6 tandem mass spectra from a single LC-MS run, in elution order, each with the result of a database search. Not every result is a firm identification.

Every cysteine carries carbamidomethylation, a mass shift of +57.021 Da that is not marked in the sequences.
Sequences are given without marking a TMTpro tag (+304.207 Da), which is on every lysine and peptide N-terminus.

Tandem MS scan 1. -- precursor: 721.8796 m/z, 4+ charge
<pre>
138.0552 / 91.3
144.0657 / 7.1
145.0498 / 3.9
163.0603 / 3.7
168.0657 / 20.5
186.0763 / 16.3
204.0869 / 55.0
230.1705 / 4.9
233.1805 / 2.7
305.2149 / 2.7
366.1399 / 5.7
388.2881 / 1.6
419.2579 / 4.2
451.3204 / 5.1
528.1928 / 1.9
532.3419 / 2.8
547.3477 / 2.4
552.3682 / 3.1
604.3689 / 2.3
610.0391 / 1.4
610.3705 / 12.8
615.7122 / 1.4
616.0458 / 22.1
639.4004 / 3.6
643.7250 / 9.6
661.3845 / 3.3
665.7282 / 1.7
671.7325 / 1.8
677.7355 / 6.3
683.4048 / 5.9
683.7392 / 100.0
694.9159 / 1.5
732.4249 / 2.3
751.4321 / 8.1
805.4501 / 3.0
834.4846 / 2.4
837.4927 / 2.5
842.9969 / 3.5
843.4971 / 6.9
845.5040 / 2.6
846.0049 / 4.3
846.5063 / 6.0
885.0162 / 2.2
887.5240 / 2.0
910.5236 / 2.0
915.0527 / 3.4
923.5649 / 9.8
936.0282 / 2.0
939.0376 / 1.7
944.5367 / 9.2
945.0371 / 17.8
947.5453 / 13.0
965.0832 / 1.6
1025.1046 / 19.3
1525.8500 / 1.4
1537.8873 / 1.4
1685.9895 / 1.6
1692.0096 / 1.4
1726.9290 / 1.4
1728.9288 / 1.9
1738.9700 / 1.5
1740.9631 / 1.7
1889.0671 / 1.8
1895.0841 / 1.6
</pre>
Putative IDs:
#1 NLEKN(HexNAc2Hex3Fuc1)STK (confidence 0.90)
Source protein: Prosaposin (PSAP, P07602) | Position in protein: 422-429 | Species: Homo sapiens
Interpreted peaks: 138.06 oxonium HexNAc fragment | 144.07 oxonium HexNAc fragment | 168.07 oxonium HexNAc-2H2O | 186.08 oxonium HexNAc-H2O | 204.09 oxonium HexNAc | 305.21 intact tag | 366.14 oxonium HexHexNAc | 419.26 b1 | 451.32 y1 | 528.19 oxonium Hex2HexNAc | 532.34 b2 | 547.35 b4²⁺ | 552.37 y2 | 604.37 b5²⁺ | 616.05 Y0³⁺ | 639.40 y3 | 661.38 b3 | 683.74 Y1³⁺ | 732.42 Y1+Fuc³⁺ | 751.43 Y2³⁺ | 805.45 Y3³⁺ | 923.56 Y0²⁺ | 1025.10 Y1²⁺

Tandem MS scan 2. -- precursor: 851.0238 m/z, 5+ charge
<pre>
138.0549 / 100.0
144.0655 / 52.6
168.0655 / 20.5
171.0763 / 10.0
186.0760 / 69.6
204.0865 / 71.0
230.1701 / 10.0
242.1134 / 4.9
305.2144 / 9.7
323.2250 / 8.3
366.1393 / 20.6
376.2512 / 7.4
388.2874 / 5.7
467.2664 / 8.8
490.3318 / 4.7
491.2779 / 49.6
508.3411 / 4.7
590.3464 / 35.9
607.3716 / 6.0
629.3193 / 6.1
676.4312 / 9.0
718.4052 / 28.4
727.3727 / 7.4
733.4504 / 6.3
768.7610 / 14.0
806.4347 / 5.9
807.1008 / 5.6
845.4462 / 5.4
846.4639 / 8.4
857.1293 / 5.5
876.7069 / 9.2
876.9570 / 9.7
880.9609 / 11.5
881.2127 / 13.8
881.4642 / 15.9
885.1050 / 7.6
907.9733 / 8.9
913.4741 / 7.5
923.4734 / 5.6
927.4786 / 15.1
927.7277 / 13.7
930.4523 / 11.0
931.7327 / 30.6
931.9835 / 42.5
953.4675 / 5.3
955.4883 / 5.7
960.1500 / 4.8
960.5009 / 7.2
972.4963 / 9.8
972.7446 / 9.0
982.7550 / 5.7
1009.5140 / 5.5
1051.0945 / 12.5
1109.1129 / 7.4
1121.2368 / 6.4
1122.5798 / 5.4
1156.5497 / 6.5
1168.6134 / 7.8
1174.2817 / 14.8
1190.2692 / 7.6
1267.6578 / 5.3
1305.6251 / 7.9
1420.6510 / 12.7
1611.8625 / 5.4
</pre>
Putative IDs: unassigned

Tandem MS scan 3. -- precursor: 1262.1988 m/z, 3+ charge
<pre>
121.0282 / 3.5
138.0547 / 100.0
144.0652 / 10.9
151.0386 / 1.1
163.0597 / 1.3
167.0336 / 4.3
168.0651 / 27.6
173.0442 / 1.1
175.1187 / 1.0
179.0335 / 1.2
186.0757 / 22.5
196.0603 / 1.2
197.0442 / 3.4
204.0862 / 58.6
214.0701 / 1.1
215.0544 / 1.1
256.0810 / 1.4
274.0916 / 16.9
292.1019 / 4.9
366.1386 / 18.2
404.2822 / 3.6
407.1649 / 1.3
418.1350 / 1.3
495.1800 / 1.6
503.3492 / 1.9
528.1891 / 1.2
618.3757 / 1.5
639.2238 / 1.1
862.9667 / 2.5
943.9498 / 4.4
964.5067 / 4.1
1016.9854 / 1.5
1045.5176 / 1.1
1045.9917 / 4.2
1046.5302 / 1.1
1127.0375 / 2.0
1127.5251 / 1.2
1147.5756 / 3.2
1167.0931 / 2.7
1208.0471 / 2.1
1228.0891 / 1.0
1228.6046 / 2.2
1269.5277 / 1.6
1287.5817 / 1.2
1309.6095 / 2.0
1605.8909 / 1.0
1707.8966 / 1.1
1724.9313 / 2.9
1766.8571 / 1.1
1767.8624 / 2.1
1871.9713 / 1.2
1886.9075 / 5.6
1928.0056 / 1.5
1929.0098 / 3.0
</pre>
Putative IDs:
#1 VVDDVSN(HexNAc5Hex4Fuc1NeuAc1)QTSCR (confidence 0.90)
Source protein: Cytokine receptor-like factor 1 (CRLF1, O75462) | Position in protein: 286-297 | Species: Homo sapiens
Interpreted peaks: 138.05 oxonium HexNAc fragment | 144.07 oxonium HexNAc fragment | 168.07 oxonium HexNAc-2H2O | 175.12 y1 | 186.08 oxonium HexNAc-H2O | 204.09 oxonium HexNAc | 274.09 oxonium NeuAc-H2O | 292.10 oxonium NeuAc | 366.14 oxonium HexHexNAc | 404.28 b1 | 503.35 b2 | 528.19 oxonium Hex2HexNAc | 618.38 b3 | 943.95 Y1²⁺ | 1016.99 Y1+Fuc²⁺ | 1045.52 Y2²⁺ | 1886.91 Y1

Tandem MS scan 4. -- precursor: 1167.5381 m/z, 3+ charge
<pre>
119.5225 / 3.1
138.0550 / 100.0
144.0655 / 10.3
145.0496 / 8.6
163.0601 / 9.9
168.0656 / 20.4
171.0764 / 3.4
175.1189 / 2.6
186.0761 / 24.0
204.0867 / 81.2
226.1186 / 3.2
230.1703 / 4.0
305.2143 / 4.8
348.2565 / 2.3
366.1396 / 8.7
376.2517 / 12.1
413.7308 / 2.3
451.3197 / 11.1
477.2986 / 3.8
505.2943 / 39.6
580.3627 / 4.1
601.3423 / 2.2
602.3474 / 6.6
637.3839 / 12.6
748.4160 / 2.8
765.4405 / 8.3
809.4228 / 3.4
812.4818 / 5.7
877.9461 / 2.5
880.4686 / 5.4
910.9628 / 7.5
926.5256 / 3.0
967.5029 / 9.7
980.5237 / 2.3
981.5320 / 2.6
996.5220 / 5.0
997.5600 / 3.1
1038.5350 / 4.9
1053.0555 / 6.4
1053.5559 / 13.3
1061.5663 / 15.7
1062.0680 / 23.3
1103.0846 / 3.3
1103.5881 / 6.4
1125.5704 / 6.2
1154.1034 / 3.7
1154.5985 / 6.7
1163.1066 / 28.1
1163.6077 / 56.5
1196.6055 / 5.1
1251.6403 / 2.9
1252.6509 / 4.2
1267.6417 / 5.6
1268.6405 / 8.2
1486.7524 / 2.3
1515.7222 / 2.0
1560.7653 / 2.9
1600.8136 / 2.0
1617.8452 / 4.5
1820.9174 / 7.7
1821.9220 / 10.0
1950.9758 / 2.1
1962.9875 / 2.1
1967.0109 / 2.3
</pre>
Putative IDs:
#1 AEPPLN(HexNAc2Hex6)ASASDQGEK (confidence 0.90)
Source protein: Hypoxia up-regulated protein 1 (HYOU1, Q9Y4L1) | Position in protein: 926-940 | Species: Homo sapiens
Interpreted peaks: 138.06 oxonium HexNAc fragment | 144.07 oxonium HexNAc fragment | 168.07 oxonium HexNAc-2H2O | 186.08 oxonium HexNAc-H2O | 204.09 oxonium HexNAc | 305.21 intact tag | 348.26 a1 | 366.14 oxonium HexHexNAc | 376.25 b1 | 451.32 y1 | 477.30 a2 | 505.29 b2 | 580.36 y2 | 602.35 b3 | 637.38 y3 | 748.42 y4-NH3 | 765.44 y4 | 809.42 y13²⁺ | 812.48 b5 | 880.47 y5 | 926.53 b6 | 967.50 y6 | 997.56 b7 | 1038.54 y7 | 1061.57 Y0²⁺ | 1062.07 Y0²⁺ M+1 | 1125.57 y8 | 1163.11 Y1²⁺ | 1163.61 Y1²⁺ M+1 | 1196.61 y9 | 1600.81 y13-NH3 | 1617.85 y13

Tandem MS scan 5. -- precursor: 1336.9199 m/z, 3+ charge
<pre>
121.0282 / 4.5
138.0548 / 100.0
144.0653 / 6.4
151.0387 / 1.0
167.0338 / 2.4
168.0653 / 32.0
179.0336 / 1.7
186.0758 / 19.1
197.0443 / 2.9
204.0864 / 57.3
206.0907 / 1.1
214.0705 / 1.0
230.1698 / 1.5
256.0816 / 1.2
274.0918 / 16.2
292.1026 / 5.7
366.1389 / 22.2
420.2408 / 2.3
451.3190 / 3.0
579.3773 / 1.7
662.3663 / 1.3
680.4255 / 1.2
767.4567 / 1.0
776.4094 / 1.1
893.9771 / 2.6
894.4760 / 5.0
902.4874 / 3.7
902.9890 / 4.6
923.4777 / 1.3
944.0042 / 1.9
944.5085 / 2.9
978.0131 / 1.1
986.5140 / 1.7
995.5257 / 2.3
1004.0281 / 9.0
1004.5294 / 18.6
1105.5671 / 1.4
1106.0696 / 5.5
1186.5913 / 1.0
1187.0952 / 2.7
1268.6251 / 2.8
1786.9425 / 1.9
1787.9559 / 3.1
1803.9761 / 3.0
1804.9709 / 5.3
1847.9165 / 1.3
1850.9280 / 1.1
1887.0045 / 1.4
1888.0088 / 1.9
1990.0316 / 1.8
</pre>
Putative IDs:
#1 DIENFN(HexNAc4Hex5NeuAc2)STQK (confidence 0.90)
Source protein: Afamin (AFM, P43652) | Position in protein: 28-37 | Species: Homo sapiens
Interpreted peaks: 138.05 oxonium HexNAc fragment | 144.07 oxonium HexNAc fragment | 168.07 oxonium HexNAc-2H2O | 186.08 oxonium HexNAc-H2O | 204.09 oxonium HexNAc | 274.09 oxonium NeuAc-H2O | 292.10 oxonium NeuAc | 366.14 oxonium HexHexNAc | 420.24 b1 | 451.32 y1 | 579.38 y2 | 662.37 b3 | 680.43 y3 | 767.46 y4 | 776.41 b4 | 902.49 Y0²⁺ | 902.99 Y0²⁺ M+1 | 923.48 b5 | 1004.03 Y1²⁺ | 1004.53 Y1²⁺ M+1 | 1105.57 Y2²⁺ | 1186.59 Y3²⁺ | 1187.10 Y3²⁺ M+1 | 1803.98 Y0 | 1804.97 Y0 M+1

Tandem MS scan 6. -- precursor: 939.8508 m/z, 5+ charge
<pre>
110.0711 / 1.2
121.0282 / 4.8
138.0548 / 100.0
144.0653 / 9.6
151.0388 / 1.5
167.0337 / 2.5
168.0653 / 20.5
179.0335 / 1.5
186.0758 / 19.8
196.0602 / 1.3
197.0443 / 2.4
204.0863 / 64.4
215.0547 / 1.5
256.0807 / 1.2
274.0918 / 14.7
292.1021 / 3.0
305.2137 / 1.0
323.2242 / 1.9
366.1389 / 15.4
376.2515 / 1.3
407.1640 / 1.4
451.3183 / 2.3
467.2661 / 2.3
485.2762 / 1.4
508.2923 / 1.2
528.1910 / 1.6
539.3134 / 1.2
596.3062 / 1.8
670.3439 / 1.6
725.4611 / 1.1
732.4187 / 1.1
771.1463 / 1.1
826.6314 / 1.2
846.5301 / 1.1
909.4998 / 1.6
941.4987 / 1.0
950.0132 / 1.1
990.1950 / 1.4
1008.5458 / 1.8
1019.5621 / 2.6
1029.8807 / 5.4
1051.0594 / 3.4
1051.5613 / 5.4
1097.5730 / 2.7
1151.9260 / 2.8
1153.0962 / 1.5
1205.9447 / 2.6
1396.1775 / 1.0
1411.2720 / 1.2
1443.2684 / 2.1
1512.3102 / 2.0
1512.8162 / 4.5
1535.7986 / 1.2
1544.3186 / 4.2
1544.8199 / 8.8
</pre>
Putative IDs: unidentified

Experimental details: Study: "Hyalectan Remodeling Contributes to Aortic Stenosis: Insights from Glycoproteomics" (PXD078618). Organism: Homo sapiens. The sample: material: aortic valve leaflet; extract: guanidine HCl extract, glycopeptide enriched (HILIC-Z); multiplexed groups: control valve, noncalcified and calcified regions of diseased valve, pooled reference. The peptides result from digestion with trypsin. How were the spectra acquired? On Orbitrap Ascend, using HCD.